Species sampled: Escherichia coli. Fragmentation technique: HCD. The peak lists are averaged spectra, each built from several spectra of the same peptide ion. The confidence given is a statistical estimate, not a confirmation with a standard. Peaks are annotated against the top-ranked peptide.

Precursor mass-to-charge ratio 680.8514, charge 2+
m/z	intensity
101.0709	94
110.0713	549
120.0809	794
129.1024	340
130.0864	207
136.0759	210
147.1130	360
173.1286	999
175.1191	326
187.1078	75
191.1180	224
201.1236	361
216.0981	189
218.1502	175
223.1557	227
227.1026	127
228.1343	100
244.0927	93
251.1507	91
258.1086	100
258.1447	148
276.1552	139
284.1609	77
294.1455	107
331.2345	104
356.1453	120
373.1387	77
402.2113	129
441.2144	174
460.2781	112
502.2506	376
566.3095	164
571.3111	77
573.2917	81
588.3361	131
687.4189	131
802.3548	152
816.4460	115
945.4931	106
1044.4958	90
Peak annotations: immonium Q at 101.0709 | y_1-H2O at 129.1024 | y_1-NH3 at 130.0864 | y_1 at 147.1130 | a_2 at 173.1286 | b_2 at 201.1236 | y_2 at 218.1502 | b_3-H2O at 284.1609 | y_3 at 331.2345 | NEE internal at 373.1387 | y_4 at 460.2781 | y_5-NH3 at 571.3111 | y_5 at 588.3361 | y_7 at 816.4460 | y_8 at 945.4931
Suggested sequence: SLTNEEVQELAK
Reliability: confident
Modified residues: none
Molecular formula: C57H97N15O23
Calculated mass: 1359.6882 Da
Share of listed intensity explained: 40%
From protein: Phosphoenolpyruvate synthase (ppsA, P23538)
Order taken from the database: S1-L2, T3-N4, E6-V7